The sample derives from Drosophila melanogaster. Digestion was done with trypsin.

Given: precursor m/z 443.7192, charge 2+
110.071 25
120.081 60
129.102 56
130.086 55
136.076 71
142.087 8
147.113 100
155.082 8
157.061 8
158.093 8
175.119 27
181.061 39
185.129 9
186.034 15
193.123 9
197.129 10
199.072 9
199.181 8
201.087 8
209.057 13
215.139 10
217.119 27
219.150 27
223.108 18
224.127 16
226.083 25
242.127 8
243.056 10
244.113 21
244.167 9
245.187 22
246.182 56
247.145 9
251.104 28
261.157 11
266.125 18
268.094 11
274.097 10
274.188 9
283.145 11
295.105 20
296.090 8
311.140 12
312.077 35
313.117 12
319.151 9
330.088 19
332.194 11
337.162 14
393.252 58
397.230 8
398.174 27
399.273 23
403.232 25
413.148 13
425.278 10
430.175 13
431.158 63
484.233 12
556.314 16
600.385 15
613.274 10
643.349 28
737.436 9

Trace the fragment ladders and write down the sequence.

Precursor: m/z 443.7192; charge: 2+; neutral mass: 885.424 Da.

Start at 19.018 (water plus a proton) and follow the y series from the C-terminus:
y1 147.113: +128.095 = K
y2 246.182: +99.069 = V
y3 393.252: +147.070 = F
y4 556.314: +163.062 = Y
y5 643.349: +87.035 = S
Subtract the last y ion from the whole peptide (MH+): 243.08 = tentatively D + Q, or E + N, or G + W, order unknown

So far the sequence reads [243.08 Da]SYFVK, with masses in place of the unread parts.

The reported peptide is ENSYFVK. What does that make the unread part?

243.08: EN, 243.086 by calculation
The peptide's calculated mass is 885.423 Da.

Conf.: 0.99
Fragment ions:
imm. F	120.081
y1-H2O	129.102
y1-NH3	130.086
imm. Y	136.076
y1	147.113
b2-H2O	226.083
y2	246.182
b3-H2O	313.117
y3	393.252
internal-SYF	398.174
y4	556.314
y5	643.349